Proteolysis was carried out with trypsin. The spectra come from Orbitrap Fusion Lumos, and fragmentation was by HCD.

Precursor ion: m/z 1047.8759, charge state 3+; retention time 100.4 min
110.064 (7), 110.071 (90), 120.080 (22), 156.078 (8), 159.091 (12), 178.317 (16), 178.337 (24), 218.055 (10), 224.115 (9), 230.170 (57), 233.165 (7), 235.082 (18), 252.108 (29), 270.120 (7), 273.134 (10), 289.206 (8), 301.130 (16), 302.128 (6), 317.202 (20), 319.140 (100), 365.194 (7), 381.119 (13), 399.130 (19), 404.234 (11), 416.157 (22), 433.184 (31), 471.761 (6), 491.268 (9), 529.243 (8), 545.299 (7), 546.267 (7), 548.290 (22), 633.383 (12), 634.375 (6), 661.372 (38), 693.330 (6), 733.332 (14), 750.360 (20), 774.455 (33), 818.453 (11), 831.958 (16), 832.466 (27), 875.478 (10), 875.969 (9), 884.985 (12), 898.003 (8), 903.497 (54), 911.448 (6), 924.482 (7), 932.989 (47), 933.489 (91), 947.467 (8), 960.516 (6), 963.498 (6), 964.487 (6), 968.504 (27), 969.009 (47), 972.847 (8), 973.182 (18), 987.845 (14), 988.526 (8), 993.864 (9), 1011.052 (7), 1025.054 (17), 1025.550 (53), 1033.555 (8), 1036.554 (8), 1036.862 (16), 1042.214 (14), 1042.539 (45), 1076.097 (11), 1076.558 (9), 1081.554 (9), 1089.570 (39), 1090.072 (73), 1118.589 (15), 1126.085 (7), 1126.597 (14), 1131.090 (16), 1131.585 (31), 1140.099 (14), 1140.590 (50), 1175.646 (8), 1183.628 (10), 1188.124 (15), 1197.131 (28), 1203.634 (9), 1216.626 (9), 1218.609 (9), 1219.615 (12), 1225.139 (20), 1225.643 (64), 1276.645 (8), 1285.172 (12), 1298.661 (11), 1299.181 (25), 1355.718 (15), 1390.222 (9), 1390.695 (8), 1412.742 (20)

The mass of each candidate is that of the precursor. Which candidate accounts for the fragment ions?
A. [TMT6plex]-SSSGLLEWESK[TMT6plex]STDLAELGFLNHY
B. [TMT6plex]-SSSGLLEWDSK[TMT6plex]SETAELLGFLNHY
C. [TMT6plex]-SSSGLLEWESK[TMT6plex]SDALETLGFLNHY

Candidate C. Count of matched b and y ions: 19 for A, 17 for B and 23 for C.

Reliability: 0.99
Labelled peaks:
110.071	immonium H
120.080	immonium F
159.091	immonium W
224.115	internal NH-CO
230.170	whole tag
252.108	internal NH
289.206	a1
301.130	y2-H2O
317.202	b1
319.140	y2
365.194	internal LNH
404.234	b2
416.157	y3-NH3
433.184	y3
491.268	b3
529.243	y4-NH3
546.267	y4
548.290	b4
661.372	b5
693.330	y5
733.332	y6-NH3
750.360	y6
774.455	b6
831.958	b11^2
832.466	b11^2 isotope
875.478	b12^2
903.497	b7
924.482	b13-NH3^2
932.989	b13^2
933.489	b13^2 isotope
947.467	y8-NH3
964.487	y8
968.504	b14^2
969.009	b14^2 isotope
1025.054	b15^2
1042.214	precursor-NH3^3
1089.570	b8
1131.090	b17-H2O^2
1131.585	b17-NH3^2
1140.099	b17^2
1188.124	b18-NH3^2
1216.626	b19-NH3^2
1218.609	b9
1219.615	b9 isotope
1225.139	b19^2
1298.661	b20^2